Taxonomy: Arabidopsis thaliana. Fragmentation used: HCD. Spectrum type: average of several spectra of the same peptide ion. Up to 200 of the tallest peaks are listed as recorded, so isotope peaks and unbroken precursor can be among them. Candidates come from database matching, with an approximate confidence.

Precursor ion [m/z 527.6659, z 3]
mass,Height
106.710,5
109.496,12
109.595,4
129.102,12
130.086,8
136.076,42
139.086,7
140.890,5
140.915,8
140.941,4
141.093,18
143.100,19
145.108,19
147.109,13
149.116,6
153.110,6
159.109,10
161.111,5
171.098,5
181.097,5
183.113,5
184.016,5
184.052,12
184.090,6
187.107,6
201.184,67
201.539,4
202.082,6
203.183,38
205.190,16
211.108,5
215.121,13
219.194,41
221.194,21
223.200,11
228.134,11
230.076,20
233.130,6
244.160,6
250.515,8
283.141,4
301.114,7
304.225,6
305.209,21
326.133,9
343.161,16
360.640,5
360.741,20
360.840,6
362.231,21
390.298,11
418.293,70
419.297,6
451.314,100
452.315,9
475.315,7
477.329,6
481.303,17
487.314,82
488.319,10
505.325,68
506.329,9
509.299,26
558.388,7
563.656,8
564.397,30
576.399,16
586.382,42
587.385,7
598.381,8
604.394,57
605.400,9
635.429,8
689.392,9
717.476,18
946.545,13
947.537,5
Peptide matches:
1. [+304.2054]-ISVLNDALK[+304.2054], probability 0.99
Mods: an iTRAQ 8-plex tag on the N-terminus and an iTRAQ 8-plex tag on K9
Formula: C57[13C]14H125N17[15N]2O20
Calculated mass: 1579.9759 Da
Intensity explained: 52%
Bond coverage: 7 of 8
From protein: Small ribosomal subunit protein uS8z/uS8w (RPS15AA, P42798)
Taxon: Arabidopsis thaliana
Order taken from the database: N5-D6
What each peak is: 159.109 [internal SV-CO], 187.107 [internal SV], 202.082 [internal ND-CO], 228.134 [internal LN], 230.076 [internal ND], 301.114 [internal NDA], 305.209 [cleaved tag], 343.161 [internal LND], 390.298 [a1], 418.293 [b1], 419.297 [b1+i], 451.314 [y1], 452.315 [y1+i], 477.329 [a2], 487.314 [b2-H2O], 488.319 [b2-H2O+i], 505.325 [b2], 506.329 [b2+i], 564.397 [y2], 576.399 [a3], 586.382 [b3-H2O], 587.385 [b3-H2O+i], 604.394 [b3], 605.400 [b3+i], 635.429 [y3], 717.476 [b4], 946.545 [b6], 947.537 [b6+i]